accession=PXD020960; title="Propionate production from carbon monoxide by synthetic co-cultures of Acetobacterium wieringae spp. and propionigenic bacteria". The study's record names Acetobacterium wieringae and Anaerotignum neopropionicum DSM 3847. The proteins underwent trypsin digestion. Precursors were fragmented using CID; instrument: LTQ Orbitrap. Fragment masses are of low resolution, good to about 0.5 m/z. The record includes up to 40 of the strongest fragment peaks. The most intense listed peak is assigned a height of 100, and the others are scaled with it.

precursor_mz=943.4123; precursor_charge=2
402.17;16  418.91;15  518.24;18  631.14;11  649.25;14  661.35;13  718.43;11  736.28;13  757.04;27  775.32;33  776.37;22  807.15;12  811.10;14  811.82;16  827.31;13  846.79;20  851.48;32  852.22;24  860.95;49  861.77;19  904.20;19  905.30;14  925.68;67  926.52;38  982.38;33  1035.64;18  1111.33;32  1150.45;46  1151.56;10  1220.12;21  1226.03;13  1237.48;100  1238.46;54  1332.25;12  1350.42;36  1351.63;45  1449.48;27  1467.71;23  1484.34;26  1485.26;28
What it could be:
1) SADYVLSDMENC[Carbamidomethyl]VHVF, 99%
Molecular formula: C81H120N20O28S2
Precursor mass error: +4.1 ppm
Matched intensity: 63%
Backbone bonds with an ion: 11 of 15
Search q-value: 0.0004
Source protein: Cytidylate kinase (cmk_3, A0A136WBG4)
Protein's organism: Anaerotignum neopropionicum
Precursor neutral mass: 1884.810 Da
Peptide ends: one end was not made by the enzyme
Annotated peaks:
y3	402.17
b5-H2O or y8++	518.24
b6-H2O	631.14
b6	649.25
y5	661.35
b7-H2O	718.43
b7	736.28
y6	775.32
y13++	807.15
b8	851.48
b15++	860.95
y7	904.20
y7 isotope	905.30
b9	982.38
y8	1035.64
b10	1111.33
y9	1150.45
y9 isotope	1151.56
y10	1237.48
y10 isotope	1238.46
y11	1350.42
y12	1449.48
b13	1484.34
b13 isotope	1485.26